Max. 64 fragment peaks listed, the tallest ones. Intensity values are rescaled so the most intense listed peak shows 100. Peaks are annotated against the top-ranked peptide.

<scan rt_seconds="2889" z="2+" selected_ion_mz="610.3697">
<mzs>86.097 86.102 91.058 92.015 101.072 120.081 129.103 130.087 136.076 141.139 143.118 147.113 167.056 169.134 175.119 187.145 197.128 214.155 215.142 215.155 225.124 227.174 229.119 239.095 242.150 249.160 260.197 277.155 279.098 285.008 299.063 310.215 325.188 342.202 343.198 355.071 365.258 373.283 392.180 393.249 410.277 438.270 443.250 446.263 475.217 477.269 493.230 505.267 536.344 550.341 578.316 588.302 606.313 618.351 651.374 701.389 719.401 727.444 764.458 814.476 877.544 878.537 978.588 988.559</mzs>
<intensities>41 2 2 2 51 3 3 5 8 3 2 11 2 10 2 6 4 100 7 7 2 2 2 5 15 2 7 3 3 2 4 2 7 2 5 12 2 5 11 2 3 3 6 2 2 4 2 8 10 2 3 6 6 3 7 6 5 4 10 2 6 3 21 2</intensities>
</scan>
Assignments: 147.113 is y1, 260.197 is y2, 373.283 is y3, 536.344 is y4, 651.374 is y5, 764.458 is y6, 877.544 is y7, 978.588 is y8, 242.150 is b2, 343.198 is b3, 129.103 is y1-H2O, 130.087 is y1-NH3, 325.188 is b3-H2O, 438.270 is b4-H2O, 101.072 is a1, 214.155 is a2, 227.174 is int LL, 229.119 is int LD, 249.160 is int YL-CO, 277.155 is int YL, 279.098 is int DY, 342.202 is int LLD, 392.180 is int LDY, 443.250 is int TLLD, 505.267 is int LLDY, 86.097 is Imm-L/I, 136.076 is Imm-Y
First choice: [+57.0215]-ALTLLDYLIK - 35% or [+57.0215]-ALTLLDYLLK - 35%

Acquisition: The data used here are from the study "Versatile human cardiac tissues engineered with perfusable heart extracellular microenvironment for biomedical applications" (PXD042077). Organism: Sus scrofa domesticus. Experimental condition: material: decellularized heart extracellular matrix hydrogel. Digestion: trypsin. Acquisition details: instrument Q Exactive HF, fragmentation HCD.